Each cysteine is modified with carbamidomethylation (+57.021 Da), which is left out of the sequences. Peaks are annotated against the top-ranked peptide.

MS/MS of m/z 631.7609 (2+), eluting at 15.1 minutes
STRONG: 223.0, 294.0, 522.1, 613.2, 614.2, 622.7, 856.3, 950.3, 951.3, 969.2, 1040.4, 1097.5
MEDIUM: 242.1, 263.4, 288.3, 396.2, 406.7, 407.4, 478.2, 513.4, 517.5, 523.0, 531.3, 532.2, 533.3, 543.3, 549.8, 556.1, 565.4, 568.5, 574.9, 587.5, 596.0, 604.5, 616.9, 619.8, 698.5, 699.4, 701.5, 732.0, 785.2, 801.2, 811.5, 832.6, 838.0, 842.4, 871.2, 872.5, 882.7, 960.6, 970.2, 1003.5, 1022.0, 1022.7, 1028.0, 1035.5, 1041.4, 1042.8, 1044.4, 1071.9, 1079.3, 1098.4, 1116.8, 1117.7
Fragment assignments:
223.0	y2 +GM(+15.99)
294.0	y3 +A
478.2	y5 +AL
565.4	y6 +S
785.2	b7
856.3	b8 +A
969.2	b9 +L
1040.4	b10 +A
1097.5	b11 +G
1079.3	b11-H2O
622.7	p-H2O^2
970.2	b9 M+1
1041.4	b10 M+1
1098.4	b11 M+1
Interpretation: EDMHNASALAGM(+15.99)
Confidence in the match: high, 99%
Alternative assignments: n/a
Modified residues: oxidation on M12
Theoretical neutral mass: 1261.5067 Da
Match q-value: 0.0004

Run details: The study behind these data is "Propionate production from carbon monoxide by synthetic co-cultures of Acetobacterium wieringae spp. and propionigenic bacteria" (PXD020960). Organisms in this study: Acetobacterium wieringae and Anaerotignum neopropionicum DSM 3847. Conditions of this sample: strain: Acetobacterium wieringae strain JM + Anaerotignum neopropionicum DSM 3847; material: cell pellet; treatment: carbon monoxide with 20 mM acetate; medium: basal medium with 1 mM formate, 0.1 g/L yeast extract, 20 mM acetate, CO/N2/CO2 (50:30:20) headspace; time: day 4; extract: SDS lysate, in-gel trypsin digest; fraction: gel slice 2. Digestion was done with trypsin. Acquisition: CID on LTQ Orbitrap. The fragment scans are low resolution (about ±0.5 m/z).